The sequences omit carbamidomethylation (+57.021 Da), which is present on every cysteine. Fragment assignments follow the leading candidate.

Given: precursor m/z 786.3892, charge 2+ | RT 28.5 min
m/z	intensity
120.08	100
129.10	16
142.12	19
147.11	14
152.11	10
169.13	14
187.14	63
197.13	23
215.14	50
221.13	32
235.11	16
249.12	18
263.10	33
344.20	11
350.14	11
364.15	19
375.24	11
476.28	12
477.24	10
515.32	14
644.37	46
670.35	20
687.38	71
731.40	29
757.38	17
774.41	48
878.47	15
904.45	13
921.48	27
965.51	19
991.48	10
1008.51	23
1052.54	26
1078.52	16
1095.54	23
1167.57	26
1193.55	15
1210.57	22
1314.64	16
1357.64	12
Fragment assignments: y1+ at 147.11; y3+ at 375.24; y4+ at 476.28; y6+ at 687.38; y7+ at 774.41; y8+ at 921.48; y9+ at 1008.51; y10+ at 1095.54; y11+ at 1210.57; y12+ at 1357.64; b2+ at 215.14; b4+ at 477.24; y1-H2O+ at 129.10; y6-NH3+ at 670.35; y7-NH3+ at 757.38; y8-NH3+ at 904.45; y9-NH3+ at 991.48; y10-NH3+ at 1078.52; y11-NH3+ at 1193.55; b2-H2O+ at 197.13; b3-H2O+ at 344.20; a2+ at 187.14; internal-TF-CO at 221.13; internal-SF at 235.11; internal-TF at 249.12; internal-FD at 263.10; internal-FDS at 350.14; internal-TFD at 364.15; F immonium at 120.08
Proposed peptides:
  LTFDSSFSPNTGK[Carbamyl]K (confidence 0.90)
Molecular formula: C69H106N18O24
Matched intensity: 76%
Protein: Non-selective voltage-gated ion channel VDAC1 (Vdac1, Q60932)
Precursor neutral mass: 1570.764 Da
Stretches of unproven order: L1-T2, P9-N10, G12-K13

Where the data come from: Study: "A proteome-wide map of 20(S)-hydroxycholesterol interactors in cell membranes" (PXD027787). The analysed material came from Mus musculus. Experimental condition: strain: NIH3T3; material: cell lysate; extract: biotinylated 20(S)-hydroxycholesterol probe pulldown. Digestion protease: trypsin. Fragmentation = HCD.